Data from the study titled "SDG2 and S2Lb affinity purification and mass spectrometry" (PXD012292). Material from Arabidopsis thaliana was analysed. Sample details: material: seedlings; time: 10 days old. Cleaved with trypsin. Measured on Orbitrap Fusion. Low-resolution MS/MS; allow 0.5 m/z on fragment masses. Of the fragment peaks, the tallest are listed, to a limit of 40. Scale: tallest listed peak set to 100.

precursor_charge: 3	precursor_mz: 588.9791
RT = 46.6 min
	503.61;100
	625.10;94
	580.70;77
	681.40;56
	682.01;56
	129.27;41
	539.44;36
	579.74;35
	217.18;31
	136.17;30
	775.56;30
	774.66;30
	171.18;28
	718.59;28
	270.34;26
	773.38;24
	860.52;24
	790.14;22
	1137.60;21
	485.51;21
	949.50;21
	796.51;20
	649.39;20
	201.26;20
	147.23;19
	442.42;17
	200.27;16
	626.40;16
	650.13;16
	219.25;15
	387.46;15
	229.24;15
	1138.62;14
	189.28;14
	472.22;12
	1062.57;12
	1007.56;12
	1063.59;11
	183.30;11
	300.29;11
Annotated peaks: y1 (147.23); y6 (626.40); y7 (773.38); y7++ (387.46); y9++ (485.51); y11 (1137.60); y14++ (718.59); b2 (217.18); b8 (796.51); b13++ (649.39); y11 isotope (1138.62)
Interpretation: TDLGLKPAPVM(+15.99)ASFSSK - 0.99
Modified residues: oxidation on M11
Chemical formula: C78H129N19O25S
Share of listed intensity explained: 20%
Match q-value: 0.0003
Measured neutral mass: 1763.915 Da